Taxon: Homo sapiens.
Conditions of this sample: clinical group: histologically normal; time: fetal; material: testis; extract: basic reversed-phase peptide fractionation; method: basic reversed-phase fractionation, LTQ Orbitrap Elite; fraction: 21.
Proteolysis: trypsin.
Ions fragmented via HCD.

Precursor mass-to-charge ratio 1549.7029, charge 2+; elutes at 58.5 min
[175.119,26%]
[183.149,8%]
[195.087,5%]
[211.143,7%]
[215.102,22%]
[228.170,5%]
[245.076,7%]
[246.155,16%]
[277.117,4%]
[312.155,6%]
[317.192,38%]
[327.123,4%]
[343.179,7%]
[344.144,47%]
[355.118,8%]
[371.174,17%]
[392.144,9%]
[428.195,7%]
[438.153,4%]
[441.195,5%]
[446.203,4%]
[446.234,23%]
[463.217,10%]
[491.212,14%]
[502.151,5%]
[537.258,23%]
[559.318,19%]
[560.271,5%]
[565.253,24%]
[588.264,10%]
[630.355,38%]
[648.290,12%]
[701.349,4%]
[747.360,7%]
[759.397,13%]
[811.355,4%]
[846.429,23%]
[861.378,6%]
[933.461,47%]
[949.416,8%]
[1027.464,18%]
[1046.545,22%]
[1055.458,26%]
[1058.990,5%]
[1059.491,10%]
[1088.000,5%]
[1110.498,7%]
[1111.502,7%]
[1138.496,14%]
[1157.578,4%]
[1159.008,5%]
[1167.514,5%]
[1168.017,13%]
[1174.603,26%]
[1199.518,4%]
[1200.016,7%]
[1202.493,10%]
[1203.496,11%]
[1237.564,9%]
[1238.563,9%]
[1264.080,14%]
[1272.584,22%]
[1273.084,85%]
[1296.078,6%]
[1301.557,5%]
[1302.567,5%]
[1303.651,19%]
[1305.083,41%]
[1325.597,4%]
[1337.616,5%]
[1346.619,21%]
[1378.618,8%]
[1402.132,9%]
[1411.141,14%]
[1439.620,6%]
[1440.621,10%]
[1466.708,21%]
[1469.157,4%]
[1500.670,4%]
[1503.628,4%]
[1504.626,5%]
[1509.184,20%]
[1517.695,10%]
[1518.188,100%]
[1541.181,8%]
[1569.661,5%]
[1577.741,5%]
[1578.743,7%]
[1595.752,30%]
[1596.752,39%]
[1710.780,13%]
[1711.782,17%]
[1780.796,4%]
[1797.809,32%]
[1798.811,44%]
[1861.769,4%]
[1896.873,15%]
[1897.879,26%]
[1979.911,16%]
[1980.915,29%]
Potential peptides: {"VDEFPLC(+57.02)GHM(+15.99)VSDEYEQLSSEALEAAR": "firm"}
Monoisotopic mass: 3097.3645 Da | Mass error: +8.6 ppm | Protein match: Large ribosomal subunit protein uL16 (RPL10, P27635) | Taxon: Homo sapiens | Precursor neutral mass: 3097.391 Da | Order not fixed by the main ion series: V1-D2, G8-H9
Interpreted peaks:
175.12: y1
183.15: int. PL-CO
195.09: int. GH
211.14: int. PL
215.10: b2
245.08: int. DE
246.16: y2
277.12: int. EF
317.19: y3
344.14: b3
355.12: int. C(+57.02)GH
371.17: int. PLC(+57.02)
392.14: int. DEF
428.20: int. PLC(+57.02)G
446.23: y4
463.22: a4
491.21: b4
502.15: int. C(+57.02)GHM(+15.99)
559.32: y5
560.27: a5
565.25: int. PLC(+57.02)GH
588.26: b5
630.36: y6
701.35: b6
759.40: y7
846.43: y8
861.38: b7
933.46: y9
1027.46: a9
1046.55: y10
1055.46: b9
1110.50: y20-H2O++
1138.50: b10-CH4SO
1157.58: y11-NH3
1167.51: y21-CH4SO++
1168.02: y21-CH4SO++ M+1
1174.60: y11
1199.52: y21++
1200.02: y21++ M+1
1202.49: b10
1203.50: b10 M+1
1237.56: b11-CH4SO
1238.56: b11-CH4SO M+1
1296.08: y23-NH3++
1301.56: b11
1302.57: b11 M+1
1303.65: y12
1439.62: b13-CH4SO
1440.62: b13-CH4SO M+1
1466.71: y13
1503.63: b13
1504.63: b13 M+1
1517.70: precursor-CH4SO++
1541.18: precursor-NH3++
1577.74: y14-H2O
1578.74: y14-H2O M+1
1595.75: y14
1596.75: y14 M+1
1710.78: y15
1711.78: y15 M+1
1780.80: y16-NH3
1797.81: y16
1798.81: y16 M+1
1896.87: y17
1897.88: y17 M+1
1979.91: y18-CH4SO
1980.92: y18-CH4SO M+1